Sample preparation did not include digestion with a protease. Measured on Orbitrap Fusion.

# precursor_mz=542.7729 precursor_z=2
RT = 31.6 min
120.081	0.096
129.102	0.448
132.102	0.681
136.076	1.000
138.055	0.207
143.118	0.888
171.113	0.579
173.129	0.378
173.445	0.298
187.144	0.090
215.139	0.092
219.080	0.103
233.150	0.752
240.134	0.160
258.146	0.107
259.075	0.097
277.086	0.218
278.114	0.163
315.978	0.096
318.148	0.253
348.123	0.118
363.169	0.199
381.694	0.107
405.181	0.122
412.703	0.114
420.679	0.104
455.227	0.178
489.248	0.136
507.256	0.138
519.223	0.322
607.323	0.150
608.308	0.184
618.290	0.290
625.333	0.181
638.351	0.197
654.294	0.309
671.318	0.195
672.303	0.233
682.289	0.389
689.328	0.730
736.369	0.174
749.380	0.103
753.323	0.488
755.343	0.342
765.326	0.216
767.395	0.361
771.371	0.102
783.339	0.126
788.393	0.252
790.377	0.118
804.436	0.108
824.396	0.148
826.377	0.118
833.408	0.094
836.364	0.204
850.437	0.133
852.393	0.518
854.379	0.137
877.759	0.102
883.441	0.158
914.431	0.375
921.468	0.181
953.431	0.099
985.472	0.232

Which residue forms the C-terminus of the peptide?
That is leucine or isoleucine (L/I).

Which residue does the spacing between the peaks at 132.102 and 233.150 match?
The gap amounts to 101.048; the matching residue is threonine (T) at residue mass 101.048.

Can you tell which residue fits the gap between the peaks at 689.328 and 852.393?
The spacing of 163.065 matches tyrosine (Y), whose residue mass is 163.063.

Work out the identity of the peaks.
132.102 y1 +L | 233.150 y2 +T | 638.351 y5 +KNY | 767.395 y6 +E | 914.431 y7 +M(+15.99) | 985.472 y8 +A | 171.113 b2 +VA | 318.148 b3 +M(+15.99) | 689.328 b6 +EKN | 852.393 b7 +Y | 215.139 y2-H2O | 749.380 y6-H2O | 850.437 y7-CH4SO | 921.468 y8-CH4SO | 625.333 b6-CH4SO | 671.318 b6-H2O | 672.303 b6-NH3 | 788.393 b7-CH4SO | 143.118 a2 | 824.396 a7 | 219.080 AM(+15.99) internal | 240.134 EK-H2O internal | 258.146 EK internal | 259.075 M(+15.99)E-H2O internal | 277.086 M(+15.99)E internal | 278.114 NY internal | 348.123 AM(+15.99)E internal | 405.181 M(+15.99)EK internal | 507.256 KNYT internal | 519.223 M(+15.99)EKN internal | 136.076 Imm-Y

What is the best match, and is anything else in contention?
VAM(+15.99)EKNYTL - secure, 99%